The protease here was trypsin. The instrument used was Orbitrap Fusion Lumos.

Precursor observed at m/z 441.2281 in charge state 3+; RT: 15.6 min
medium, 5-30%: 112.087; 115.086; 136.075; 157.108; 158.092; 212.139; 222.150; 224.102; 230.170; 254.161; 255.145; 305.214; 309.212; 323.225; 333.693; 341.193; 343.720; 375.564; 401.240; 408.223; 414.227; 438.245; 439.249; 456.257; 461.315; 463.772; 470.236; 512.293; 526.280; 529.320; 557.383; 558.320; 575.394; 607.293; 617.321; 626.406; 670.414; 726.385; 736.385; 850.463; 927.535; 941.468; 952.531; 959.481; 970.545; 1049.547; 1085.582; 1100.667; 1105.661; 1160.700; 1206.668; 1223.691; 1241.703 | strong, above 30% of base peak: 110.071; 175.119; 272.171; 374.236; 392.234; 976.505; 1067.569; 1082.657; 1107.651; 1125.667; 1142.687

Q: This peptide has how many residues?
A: Number of residues: 8.

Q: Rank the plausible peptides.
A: (tmtpro)-S(ph)PSHTRPR - secure

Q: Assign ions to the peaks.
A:
* 175.12 = y1
* 272.17 = y2
* 529.32 = y4
* 333.69 = y5^2
* 850.46 = y7
* 157.11 = y1-H2O
* 158.09 = y1-NH3
* 254.16 = y2-H2O
* 255.15 = y2-NH3
* 512.29 = y4-NH3
* 736.39 = y6-NH3
* 558.32 = b3-H3PO4
* 952.53 = b6-H3PO4
* 110.07 = immonium H
* 112.09 = immonium R-NH3
* 305.21 = whole tag

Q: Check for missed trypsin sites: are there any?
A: No.

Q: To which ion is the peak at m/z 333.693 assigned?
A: m/z 333.693 is labelled y5^2, which refers to the last 5 residues (HTRPR), charge 2+.

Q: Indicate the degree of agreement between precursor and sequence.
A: The m/z calculates to 441.2281, so the error is 0.0 ppm.